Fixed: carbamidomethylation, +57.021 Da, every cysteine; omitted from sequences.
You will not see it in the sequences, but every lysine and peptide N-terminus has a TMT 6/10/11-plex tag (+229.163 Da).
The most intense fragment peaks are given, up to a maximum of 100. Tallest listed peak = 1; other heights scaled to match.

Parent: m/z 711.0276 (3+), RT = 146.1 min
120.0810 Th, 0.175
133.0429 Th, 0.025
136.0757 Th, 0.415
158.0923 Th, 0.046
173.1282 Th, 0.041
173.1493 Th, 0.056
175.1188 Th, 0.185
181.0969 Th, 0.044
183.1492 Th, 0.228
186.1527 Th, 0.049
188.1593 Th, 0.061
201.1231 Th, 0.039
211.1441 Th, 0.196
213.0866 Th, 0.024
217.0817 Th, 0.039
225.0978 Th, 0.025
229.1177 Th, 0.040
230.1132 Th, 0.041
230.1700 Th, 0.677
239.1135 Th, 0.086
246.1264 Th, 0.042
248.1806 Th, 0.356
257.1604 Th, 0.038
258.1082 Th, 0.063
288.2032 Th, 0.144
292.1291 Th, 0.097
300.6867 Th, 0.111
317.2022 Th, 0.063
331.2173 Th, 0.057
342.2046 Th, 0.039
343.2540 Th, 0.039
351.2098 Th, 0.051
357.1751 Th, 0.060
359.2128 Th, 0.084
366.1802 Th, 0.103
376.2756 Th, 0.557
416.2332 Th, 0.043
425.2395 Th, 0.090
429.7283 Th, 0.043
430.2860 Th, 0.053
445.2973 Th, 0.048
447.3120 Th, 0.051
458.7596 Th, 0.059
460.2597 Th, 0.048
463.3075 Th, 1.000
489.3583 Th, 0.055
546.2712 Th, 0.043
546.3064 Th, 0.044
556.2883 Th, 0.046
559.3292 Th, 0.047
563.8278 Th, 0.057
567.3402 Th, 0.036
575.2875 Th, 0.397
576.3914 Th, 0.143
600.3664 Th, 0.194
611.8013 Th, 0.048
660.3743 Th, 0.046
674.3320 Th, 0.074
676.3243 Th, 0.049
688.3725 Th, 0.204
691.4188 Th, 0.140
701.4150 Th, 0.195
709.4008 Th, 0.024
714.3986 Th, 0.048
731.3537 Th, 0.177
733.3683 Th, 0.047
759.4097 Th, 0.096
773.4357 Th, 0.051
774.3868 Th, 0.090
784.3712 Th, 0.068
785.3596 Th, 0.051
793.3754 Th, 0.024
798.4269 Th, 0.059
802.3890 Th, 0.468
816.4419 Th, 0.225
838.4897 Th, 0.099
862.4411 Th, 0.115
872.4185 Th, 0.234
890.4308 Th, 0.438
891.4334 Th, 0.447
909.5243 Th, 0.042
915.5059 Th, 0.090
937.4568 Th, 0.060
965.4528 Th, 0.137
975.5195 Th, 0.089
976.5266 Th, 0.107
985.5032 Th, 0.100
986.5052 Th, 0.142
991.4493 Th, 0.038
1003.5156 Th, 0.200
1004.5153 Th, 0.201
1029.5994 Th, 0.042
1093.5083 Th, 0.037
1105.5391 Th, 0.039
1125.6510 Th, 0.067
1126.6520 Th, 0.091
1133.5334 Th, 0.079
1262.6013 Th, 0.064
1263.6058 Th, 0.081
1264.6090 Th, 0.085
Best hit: DNSQGAYQEAFDISK
P(correct): 99%
PTMs: only the fixed ones | Mass error: -1.2 ppm | Share of listed intensity explained: 37% | Cleavages seen: 12 of 14 | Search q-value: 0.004 | Source protein: 14-3-3 protein theta (YWHAQ, P27348) | Protein positions: 143-157
Annotation: [(376.2756, "y1"), (463.3075, "y2"), (576.3914, "y3"), (691.4188, "y4"), (838.4897, "y5"), (909.5243, "y6"), (546.2712, "b3"), (674.3320, "b4"), (731.3537, "b5"), (802.3890, "b6"), (965.4528, "b7"), (1093.5083, "b8"), (445.2973, "y2-H2O"), (784.3712, "b6-H2O"), (785.3596, "b6-NH3"), (317.2022, "a1"), (937.4568, "a7"), (292.1291, "int(GAY)"), (120.0810, "imm. F"), (136.0757, "imm. Y"), (230.1700, "tag ion")]

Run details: Species sampled: Homo sapiens. Conditions of this sample: material: lung tissue; clinical group: never-smoker lung adenocarcinoma without EGFR or ALK alteration; extract: tryptic peptides, high-pH reversed-phase fraction, global proteome; fraction: 24. Peptides were generated by digestion with trypsin. Instrument and fragmentation method: Q Exactive, HCD.